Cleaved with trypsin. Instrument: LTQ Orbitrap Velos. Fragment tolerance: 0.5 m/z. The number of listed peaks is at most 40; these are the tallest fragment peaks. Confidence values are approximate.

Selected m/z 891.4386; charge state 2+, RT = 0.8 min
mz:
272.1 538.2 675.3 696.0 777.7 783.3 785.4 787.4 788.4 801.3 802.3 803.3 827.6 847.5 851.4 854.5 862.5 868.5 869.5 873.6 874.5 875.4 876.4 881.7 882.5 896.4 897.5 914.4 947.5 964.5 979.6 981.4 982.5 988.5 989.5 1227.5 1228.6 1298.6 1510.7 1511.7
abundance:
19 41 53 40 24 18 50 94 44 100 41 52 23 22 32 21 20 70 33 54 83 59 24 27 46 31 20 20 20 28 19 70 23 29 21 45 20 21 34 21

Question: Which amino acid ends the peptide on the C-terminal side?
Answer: Arginine, written R.

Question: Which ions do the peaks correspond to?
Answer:
  272.1 y2 +PR
  538.2 y4 +HE
  675.3 y5 +H
  875.4 y7 +SL
  988.5 y8 +L
  696.0 y12++
  1510.7 b13
  882.5 precursor-H2O++
  876.4 y7 M+1
  989.5 y8 M+1
  1511.7 b13 M+1

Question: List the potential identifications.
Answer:
1. IYDSDSILSLHHEPR (99%)

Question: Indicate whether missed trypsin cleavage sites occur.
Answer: Zero.